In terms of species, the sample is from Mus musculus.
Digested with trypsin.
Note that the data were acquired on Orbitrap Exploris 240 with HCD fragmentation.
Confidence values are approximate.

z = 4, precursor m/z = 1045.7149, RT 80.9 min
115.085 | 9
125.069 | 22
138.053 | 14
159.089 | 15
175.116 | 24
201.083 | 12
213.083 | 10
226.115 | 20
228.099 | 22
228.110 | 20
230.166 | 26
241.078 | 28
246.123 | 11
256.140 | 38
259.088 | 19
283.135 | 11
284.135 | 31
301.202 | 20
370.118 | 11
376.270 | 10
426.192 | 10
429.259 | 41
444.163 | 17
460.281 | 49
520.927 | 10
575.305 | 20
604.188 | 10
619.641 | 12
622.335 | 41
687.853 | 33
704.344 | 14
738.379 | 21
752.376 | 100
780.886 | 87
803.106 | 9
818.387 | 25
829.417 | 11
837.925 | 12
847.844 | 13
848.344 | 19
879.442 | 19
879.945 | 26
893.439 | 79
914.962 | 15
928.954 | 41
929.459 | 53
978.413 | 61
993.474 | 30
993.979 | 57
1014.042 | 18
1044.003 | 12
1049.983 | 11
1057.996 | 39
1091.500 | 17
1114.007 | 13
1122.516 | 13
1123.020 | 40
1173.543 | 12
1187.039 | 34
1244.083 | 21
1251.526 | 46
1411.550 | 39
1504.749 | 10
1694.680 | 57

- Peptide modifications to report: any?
  Yes. Reportable: a TMT 6/10/11-plex tag on the N-terminus, carbamidomethylation on C4, a TMT 6/10/11-plex tag on K5, carbamidomethylation on C21, carbamidomethylation on C22 and carbamidomethylation on C24.

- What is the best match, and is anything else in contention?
  * (tmt)-AQPC(cam)K(tmt)AEMEGPQAEEEELPWC(cam)C(cam)IC(cam)NEDATLR: 99%

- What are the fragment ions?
  159.089 [imm. W]; 175.116 [y1]; 201.083 [AE internal]; 226.115 [QP internal]; 230.166 [tag ion]; 241.078 [EE-H2O internal]; 256.140 [PW-CO internal]; 259.088 [EE internal]; 283.135 [GPQ internal]; 284.135 [PW internal]; 301.202 [b1]; 426.192 [PQAE internal]; 429.259 [b2]; 444.163 [PWC(cam) internal]; 460.281 [y4]; 575.305 [y5]; 604.188 [PWC(cam)C(cam) internal]; 622.335 [b7²⁺]; 687.853 [b8²⁺]; 704.344 [y6]; 752.376 [b9²⁺]; 780.886 [b10²⁺]; 818.387 [y7]; 829.417 [b11²⁺]; 847.844 [y13²⁺]; 848.344 [y13²⁺ 13C]; 893.439 [b12²⁺]; 928.954 [b13²⁺]; 929.459 [b13²⁺ 13C]; 978.413 [y8]; 993.474 [b14²⁺]; 993.979 [b14²⁺ 13C]; 1057.996 [b15²⁺]; 1091.500 [y9]; 1114.007 [b16-NH3²⁺]; 1122.516 [b16²⁺]; 1187.039 [b17²⁺]; 1251.526 [y10]; 1411.550 [y11]; 1694.680 [y13]

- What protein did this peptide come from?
  Abscission/NoCut checkpoint regulator (Zfyve19, Q9DAZ9), residues 319 to 349.

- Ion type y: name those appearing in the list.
  y1, y4, y5, y6, y7, y8, y9, y10, y11 and y13.

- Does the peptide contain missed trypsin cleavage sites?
  1 missed, following K5.

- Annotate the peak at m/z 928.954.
  The ion observed at m/z 928.954 is b13²⁺. It represents the first 13 residues (AQPCKAEMEGPQA), charge 2+.